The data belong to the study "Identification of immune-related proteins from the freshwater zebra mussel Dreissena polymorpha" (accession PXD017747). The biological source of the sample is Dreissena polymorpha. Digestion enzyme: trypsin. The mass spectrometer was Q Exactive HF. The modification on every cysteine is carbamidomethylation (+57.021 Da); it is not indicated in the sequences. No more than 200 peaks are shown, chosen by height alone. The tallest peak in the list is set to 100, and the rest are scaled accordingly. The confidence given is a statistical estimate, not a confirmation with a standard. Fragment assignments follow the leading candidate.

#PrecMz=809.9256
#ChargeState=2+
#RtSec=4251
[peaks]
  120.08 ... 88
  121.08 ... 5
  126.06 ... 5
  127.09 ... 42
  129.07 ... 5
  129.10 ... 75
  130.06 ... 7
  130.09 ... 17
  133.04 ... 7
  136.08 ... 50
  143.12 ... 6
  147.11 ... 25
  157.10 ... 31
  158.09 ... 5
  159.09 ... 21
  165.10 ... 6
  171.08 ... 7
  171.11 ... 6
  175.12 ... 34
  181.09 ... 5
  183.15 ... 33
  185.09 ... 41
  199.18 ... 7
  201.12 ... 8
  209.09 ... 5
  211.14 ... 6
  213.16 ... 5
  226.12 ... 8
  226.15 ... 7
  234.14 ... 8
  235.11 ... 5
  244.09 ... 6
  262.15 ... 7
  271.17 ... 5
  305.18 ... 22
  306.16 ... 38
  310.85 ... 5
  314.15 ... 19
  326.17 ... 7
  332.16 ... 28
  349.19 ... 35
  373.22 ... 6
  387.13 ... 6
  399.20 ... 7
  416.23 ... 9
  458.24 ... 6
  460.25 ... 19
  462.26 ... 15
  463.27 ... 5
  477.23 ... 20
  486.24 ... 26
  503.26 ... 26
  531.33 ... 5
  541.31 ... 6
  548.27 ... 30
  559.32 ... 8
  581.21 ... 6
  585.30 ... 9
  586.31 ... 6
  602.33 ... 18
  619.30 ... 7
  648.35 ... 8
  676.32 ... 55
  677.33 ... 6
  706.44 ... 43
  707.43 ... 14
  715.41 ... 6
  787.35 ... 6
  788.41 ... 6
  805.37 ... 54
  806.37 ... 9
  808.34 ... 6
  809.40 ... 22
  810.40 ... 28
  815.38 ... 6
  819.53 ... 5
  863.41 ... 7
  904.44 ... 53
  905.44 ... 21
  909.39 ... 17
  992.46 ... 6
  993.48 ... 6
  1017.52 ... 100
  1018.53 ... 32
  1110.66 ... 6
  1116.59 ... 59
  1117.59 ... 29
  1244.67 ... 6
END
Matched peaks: 147.11 = y1 | 234.14 = y2 | 305.18 = y3 | 477.23 = y5 | 548.27 = y6 | 619.30 = y7 | 676.32 = y8 | 805.37 = y9 | 904.44 = y10 | 1017.52 = y11 | 1116.59 = y12 | 185.09 = b2 | 332.16 = b3 | 503.26 = b4 | 602.33 = b5 | 715.41 = b6 | 129.10 = y1-H2O | 130.09 = y1-NH3 | 787.35 = y9-H2O | 314.15 = b3-H2O | 486.24 = b4-NH3 | 585.30 = b5-NH3 | 157.10 = a2 | 129.07 = int. GA | 213.16 = int. VL | 244.09 = int. AGD | 271.17 = int. K(+43.01)V | 416.23 = int. PFK(+43.01) | 531.33 = int. FK(+43.01)VL | 120.08 = Imm-F | 121.08 = Imm-F iso1 | 586.31 = b5-NH3 iso1 | 677.33 = y8 iso1 | 806.37 = y9 iso1 | 905.44 = y10 iso1 | 1018.53 = y11 iso1 | 1117.59 = y12 iso1
Peptide call: SPFK(+43.01)VLVEGAAGDASK (confidence 0.90)
Calculated monoisotopic mass: 1617.8362 Da
Explained intensity: 60%
Cleavages seen: 13 of 15
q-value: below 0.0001
Protein's organism: Dreissena polymorpha
Measured neutral mass: 1617.837 Da
Residues the ladder does not order: S1-P2, G12-D13